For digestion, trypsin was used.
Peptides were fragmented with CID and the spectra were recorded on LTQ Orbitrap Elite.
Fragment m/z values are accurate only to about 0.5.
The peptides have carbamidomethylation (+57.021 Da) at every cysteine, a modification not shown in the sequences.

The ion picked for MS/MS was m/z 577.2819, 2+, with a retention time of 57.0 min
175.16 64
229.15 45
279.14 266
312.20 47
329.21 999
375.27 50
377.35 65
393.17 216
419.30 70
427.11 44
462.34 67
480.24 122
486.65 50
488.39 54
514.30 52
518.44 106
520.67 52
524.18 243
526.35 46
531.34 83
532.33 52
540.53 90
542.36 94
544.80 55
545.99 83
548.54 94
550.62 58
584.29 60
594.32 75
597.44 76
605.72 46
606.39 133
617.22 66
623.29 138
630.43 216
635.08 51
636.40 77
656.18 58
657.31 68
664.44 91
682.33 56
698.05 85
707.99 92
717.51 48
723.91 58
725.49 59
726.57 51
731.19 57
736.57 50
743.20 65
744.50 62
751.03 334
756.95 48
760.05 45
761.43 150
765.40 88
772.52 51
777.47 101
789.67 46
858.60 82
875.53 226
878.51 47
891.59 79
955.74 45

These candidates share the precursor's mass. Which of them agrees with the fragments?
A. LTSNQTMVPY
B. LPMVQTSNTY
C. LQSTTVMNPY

Answer: C (LQSTTVMNPY). The counts of b and y ions that match are 2 for A, 1 for B and 10 for C.

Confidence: 0.99
Annotated peaks: y2 at 279.14; b3-NH3 at 312.20; b3 at 329.21; y3-H2O at 375.27; y3 at 393.17; b5-NH3 at 514.30; y4 at 524.18; b5 at 531.34; y5 at 623.29; b6 at 630.43; b7 at 761.43; b8 at 875.53